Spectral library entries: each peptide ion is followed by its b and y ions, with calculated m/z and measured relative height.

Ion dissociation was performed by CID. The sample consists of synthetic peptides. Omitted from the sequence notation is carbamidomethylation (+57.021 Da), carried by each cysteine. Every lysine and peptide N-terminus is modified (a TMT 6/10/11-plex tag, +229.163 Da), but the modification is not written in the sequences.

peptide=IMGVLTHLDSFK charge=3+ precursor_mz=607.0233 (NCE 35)
<343.254, 30> b1
<376.276, 330> y1
<474.295, 20> b2
<488.277, 220> y6++
<491.291, 20> b7++
<523.344, 250> y2
<531.316, 40> b3
<538.801, 90> y7++
<547.833, 400> b8++
<595.343, 80> y8++
<610.376, 130> y3
<630.385, 170> b4
<648.863, 130> b10++
<673.388, 20> y10++
<722.397, 20> b11++
<725.403, 999> y4
<738.908, 50> y11++
<743.469, 270> b5
<838.487, 500> y5
<844.516, 519> b6
<975.546, 40> y6
<981.575, 20> b7

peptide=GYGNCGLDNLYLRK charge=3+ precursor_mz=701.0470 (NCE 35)
<287.192, 20> b1
<376.276, 100> y1
<404.766, 10> y4++
<450.255, 30> b2
<461.308, 30> y5++
<507.276, 20> b3
<518.329, 999> y6++
<532.377, 10> y2
<575.843, 20> y7++
<621.319, 60> b4
<645.461, 10> y3
<660.896, 40> y9++
<740.911, 40> y10++
<781.350, 50> b5
<797.932, 10> y11++
<808.524, 30> y4
<826.443, 90> y12++
<838.372, 60> b6
<863.433, 80> b13++
<907.975, 80> y13++
<951.456, 50> b7
<1035.651, 50> y6
<1066.483, 340> b8
<1150.678, 20> y7
<1180.525, 40> b9
<1293.609, 20> b10

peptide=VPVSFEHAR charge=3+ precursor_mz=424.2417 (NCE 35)
<175.119, 250> y1
<192.111, 110> y3++
<246.156, 220> y2
<256.632, 30> y4++
<329.239, 799> b1
<330.167, 669> y5++
<373.683, 749> y6++
<383.215, 849> y3
<471.743, 40> y8++
<512.258, 999> y4
<513.284, 899> b7++
<525.360, 929> b3
<548.803, 270> b8++
<612.392, 669> b4
<659.326, 400> y5
<746.358, 410> y6
<759.460, 180> b5
<888.503, 140> b6
<942.479, 10> y8